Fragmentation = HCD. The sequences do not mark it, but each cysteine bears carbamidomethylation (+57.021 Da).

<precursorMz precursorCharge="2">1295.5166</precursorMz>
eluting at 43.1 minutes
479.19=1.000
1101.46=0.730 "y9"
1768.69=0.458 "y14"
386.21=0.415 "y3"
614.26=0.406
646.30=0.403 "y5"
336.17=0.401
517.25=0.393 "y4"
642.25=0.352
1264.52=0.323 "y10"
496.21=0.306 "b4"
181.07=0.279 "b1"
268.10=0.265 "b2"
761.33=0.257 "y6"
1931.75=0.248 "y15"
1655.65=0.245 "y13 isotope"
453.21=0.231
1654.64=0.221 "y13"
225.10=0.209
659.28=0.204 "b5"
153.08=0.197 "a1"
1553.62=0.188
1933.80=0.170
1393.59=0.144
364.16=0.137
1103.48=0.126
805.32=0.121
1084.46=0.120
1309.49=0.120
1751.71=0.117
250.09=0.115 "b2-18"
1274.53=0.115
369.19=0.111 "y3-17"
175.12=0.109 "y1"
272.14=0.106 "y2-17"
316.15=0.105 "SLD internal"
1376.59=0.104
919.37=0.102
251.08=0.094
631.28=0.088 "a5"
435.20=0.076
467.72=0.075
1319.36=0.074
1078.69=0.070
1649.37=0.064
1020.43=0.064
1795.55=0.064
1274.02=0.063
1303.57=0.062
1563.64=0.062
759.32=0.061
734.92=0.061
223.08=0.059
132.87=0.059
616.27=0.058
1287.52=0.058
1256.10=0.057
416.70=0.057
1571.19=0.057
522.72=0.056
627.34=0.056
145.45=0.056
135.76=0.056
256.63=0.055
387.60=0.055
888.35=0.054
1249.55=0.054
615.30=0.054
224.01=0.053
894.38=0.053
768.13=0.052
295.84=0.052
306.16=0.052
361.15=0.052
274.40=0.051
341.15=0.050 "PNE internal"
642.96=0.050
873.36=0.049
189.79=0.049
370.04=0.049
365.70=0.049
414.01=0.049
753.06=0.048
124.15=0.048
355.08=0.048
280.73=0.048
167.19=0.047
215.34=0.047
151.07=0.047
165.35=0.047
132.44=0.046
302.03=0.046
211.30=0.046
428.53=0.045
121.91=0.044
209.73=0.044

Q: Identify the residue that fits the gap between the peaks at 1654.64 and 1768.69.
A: The distance between the peaks is 114.05, which fits the residue mass of asparagine (N), 114.04.

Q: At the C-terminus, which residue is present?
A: Arginine, written R.

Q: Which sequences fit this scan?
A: [+43.0058]-HSLDYYNTCEYPNEDEMPNR
Posterior probability: 99%

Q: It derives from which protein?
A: Serrate RNA effector molecule homolog (SRRT, Q9BXP5), residues 620 to 639.

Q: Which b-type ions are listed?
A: b1, b2, b4 and b5.

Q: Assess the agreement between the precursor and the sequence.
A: The theoretical value, m/z 1295.5159, yields a relative error of +0.5 ppm.